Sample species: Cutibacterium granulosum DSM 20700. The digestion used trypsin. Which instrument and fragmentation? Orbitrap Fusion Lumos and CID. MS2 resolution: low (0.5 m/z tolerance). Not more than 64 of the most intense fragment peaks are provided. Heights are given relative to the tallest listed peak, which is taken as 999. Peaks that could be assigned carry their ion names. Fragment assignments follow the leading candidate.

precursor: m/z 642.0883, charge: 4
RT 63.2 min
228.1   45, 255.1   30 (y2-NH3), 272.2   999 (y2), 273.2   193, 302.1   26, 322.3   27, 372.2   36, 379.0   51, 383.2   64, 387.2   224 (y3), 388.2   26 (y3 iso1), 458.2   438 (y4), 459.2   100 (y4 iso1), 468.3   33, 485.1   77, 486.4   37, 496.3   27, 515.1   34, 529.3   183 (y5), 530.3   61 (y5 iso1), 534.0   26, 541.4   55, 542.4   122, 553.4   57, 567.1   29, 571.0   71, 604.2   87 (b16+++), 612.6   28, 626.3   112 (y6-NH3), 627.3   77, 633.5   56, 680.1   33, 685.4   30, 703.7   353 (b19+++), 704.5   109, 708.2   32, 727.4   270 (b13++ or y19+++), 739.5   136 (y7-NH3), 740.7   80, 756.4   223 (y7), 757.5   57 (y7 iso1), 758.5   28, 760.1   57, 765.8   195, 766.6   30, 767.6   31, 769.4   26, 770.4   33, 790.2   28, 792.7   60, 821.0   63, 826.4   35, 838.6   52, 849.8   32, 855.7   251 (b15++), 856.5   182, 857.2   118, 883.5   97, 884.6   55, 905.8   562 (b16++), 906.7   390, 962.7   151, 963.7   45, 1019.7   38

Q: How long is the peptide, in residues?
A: Peptide length = 23 residues.

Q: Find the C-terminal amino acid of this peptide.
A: R, arginine.

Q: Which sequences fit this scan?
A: AKGEILEALRPDC[Carbamidomethyl]WAVLNAADPR (0.99)